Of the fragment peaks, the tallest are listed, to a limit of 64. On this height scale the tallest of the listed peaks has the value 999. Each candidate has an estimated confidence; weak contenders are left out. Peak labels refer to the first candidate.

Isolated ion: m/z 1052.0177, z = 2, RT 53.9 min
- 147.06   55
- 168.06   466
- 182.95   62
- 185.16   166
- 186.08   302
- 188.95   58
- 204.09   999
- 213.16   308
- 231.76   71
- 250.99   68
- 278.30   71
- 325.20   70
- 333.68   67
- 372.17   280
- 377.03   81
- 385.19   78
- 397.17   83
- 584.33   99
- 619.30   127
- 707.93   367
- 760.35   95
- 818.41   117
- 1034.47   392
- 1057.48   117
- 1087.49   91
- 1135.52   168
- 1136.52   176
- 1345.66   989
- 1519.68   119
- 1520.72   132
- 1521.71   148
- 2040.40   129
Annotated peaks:
619.30,y6
818.41,y8
1034.47,y10
1135.52,y11
1345.66,y13
1519.68,y14
760.35,y14^2
213.16,b2
584.33,b5
185.16,a2
372.17,IEE internal
385.19,C(pam)PL internal
1136.52,y11+i
Best hit: LVIEEC(pam)PLTSEAQTNDAAK
Chance of being right: 0.90
Modifications: propionamide on C6
Elemental formula: C88H147N23O34S
Monoisotopic mass: 2102.0202 Da
Share of listed intensity explained: 48%
Bond coverage: 7 of 18
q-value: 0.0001
From protein: Raftlin-2 (RFTN2, Q52LD8)
Taxon: Homo sapiens
Precursor neutral mass: 2102.021 Da
Order not shown by the fragments: L1-V2, I3-E5, P7-L8, S10-E11, A12-Q13, T14-K19

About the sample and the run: Species sampled: Homo sapiens. Conditions of this sample: material: brain tissue, Brodmann area 39; extract: sarkosyl-insoluble fraction; clinical group: Pick's disease. Cleavage enzyme: trypsin. MS/MS on Q Exactive HF, fragmentation by HCD.